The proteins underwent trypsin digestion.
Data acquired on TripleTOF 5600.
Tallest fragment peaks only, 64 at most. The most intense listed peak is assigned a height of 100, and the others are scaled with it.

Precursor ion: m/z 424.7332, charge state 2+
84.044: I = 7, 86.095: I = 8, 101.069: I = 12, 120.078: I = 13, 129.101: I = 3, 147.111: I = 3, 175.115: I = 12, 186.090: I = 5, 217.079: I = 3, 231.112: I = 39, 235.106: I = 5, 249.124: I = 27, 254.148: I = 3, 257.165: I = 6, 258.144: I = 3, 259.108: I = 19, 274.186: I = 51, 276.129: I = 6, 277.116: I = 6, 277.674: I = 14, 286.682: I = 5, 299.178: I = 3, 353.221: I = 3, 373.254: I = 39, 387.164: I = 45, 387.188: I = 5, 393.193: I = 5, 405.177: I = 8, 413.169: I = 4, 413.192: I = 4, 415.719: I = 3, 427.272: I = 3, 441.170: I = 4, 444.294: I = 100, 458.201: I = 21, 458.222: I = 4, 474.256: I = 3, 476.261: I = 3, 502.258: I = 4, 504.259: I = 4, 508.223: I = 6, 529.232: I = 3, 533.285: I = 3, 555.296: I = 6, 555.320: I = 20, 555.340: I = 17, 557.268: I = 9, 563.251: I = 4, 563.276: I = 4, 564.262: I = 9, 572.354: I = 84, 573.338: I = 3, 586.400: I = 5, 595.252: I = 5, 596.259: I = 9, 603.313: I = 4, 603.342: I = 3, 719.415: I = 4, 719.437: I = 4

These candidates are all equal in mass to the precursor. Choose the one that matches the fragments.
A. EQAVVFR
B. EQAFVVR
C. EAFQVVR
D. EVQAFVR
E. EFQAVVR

E
For the b and y ions, the match counts are 1 for A, 3 for B, 3 for C, 2 for D and 8 for E.

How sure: 99%
Peak assignments: 84.044 imm E-H2O | 120.078 imm F | 249.124 a2 | 257.165 y2-NH3 | 259.108 b2-H2O | 274.186 y2 | 277.116 b2 | 286.682 y5 2+ | 373.254 y3 | 387.164 b3-H2O | 405.177 b3 | 427.272 y4-NH3 | 444.294 y4 | 458.201 b4-H2O | 555.320 y5-NH3 | 557.268 b5-H2O | 572.354 y5 | 719.415 y6